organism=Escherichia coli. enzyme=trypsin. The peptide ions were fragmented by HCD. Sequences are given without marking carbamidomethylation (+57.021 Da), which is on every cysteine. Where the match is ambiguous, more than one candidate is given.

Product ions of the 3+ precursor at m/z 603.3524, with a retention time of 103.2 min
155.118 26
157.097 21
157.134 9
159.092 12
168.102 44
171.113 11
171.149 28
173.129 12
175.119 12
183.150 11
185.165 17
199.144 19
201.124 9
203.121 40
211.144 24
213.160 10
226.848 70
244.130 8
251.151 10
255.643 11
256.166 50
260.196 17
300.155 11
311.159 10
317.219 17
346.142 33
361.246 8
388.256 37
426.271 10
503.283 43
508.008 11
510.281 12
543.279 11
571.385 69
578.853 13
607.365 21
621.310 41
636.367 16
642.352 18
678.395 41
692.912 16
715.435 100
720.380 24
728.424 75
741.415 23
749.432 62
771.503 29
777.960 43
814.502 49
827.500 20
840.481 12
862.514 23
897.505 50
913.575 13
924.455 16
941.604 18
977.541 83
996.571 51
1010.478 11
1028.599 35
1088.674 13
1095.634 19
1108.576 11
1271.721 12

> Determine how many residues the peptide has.
The peptide is 16 residues long.

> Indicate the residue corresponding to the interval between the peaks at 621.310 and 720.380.
The peaks are 99.070 apart, matching valine (V) with residue mass 99.068.

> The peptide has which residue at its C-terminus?
Lysine, K.

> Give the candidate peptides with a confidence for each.
1. LHQNQVFGLTVPLITK (very strong)

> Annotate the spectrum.
715.435 -> y13++ | 571.385 -> y5 | 621.310 -> b5 | 771.503 -> y7 | 720.380 -> b6 | 941.604 -> y9 | 1088.674 -> y10 | 510.281 -> b9-H2O++ | 311.159 -> b5++ | 251.151 -> b2 | 361.246 -> y3
Likely also present: GVVVAIDKDVVLVDAGLK [z=3] - 157.097 -> b2 | 256.166 -> b3 | 260.196 -> y2 | 317.219 -> y3 | 388.256 -> y4 | 426.271 -> b5 | 503.283 -> y5 | 814.502 -> y8 | 897.505 -> b9 | 913.575 -> y9 | 996.571 -> b10 | 1028.599 -> y10 | 1271.721 -> y12